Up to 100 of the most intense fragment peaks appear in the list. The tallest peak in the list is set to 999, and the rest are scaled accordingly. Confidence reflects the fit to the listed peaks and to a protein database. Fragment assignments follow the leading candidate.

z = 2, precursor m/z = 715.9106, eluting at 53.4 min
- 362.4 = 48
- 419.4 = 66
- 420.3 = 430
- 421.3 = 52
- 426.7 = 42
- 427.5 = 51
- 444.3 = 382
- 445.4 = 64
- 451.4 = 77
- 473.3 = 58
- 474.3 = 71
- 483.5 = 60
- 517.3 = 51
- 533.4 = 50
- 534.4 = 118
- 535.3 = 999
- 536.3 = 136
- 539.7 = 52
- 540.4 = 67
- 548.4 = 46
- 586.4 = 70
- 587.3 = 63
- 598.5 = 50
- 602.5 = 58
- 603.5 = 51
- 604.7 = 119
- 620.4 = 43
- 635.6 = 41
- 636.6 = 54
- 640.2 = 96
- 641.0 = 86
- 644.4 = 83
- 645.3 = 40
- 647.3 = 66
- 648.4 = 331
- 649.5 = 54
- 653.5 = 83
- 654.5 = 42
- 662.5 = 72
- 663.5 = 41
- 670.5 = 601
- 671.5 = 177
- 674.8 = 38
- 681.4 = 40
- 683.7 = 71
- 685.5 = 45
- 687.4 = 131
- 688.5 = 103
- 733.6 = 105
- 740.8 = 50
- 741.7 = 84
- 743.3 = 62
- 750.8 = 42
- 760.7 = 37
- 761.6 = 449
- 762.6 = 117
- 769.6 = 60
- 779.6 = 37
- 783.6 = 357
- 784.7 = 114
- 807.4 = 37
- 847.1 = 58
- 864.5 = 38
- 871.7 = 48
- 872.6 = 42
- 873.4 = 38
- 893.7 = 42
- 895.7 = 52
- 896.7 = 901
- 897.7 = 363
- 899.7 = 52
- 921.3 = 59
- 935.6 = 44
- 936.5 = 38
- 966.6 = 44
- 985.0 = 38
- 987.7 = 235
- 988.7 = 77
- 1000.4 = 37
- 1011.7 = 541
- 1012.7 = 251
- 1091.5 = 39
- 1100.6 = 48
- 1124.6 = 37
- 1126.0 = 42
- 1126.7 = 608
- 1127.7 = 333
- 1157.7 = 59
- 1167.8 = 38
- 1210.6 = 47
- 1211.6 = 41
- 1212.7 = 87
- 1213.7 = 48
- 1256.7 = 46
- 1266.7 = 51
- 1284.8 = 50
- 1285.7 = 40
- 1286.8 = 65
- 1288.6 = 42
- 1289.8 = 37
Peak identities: 535.3 -> b2; 896.7 -> y8; 670.5 -> y6; 1011.7 -> y9; 761.6 -> b4; 420.3 -> b1; 444.3 -> y4; 897.7 -> y8 13C; 783.6 -> y7; 648.4 -> b3; 1012.7 -> y9 13C; 987.7 -> b6; 671.5 -> y6 13C; 536.3 -> b2 13C; 762.6 -> b4 13C; 784.7 -> y7 13C; 733.6 -> a4; 653.5 -> y6-NH3; 988.7 -> b6 13C; 445.4 -> y4 13C; 1157.7 -> b8; 649.5 -> b3 13C; 421.3 -> b1 13C; 517.3 -> b2-H2O; 1100.6 -> b7; 1256.7 -> b9; 620.4 -> a3; 654.5 -> y6-NH3 13C
Best candidate: (itraq8)-DDILPELGVR (99%)
Chemical formula: C56[13C]7H107N16[15N]O20 | Theoretical neutral mass: 1429.8083 Da | Mass error: -1.2 ppm | Matched intensity: 59% | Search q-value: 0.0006 | Precursor neutral mass: 1429.807 Da | Order taken from the database: P5-E6

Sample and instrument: Sample source (organism): Rattus rattus. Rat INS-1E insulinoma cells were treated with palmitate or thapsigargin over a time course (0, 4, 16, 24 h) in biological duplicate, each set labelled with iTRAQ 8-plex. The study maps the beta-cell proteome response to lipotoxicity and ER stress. Experimental condition: material: INS-1E insulinoma cells; strain: INS-1E. Proteolysis: trypsin. Fragmentation was carried out by CID, with LTQ Orbitrap Velos as the instrument. MS2 resolution: low (0.5 m/z tolerance).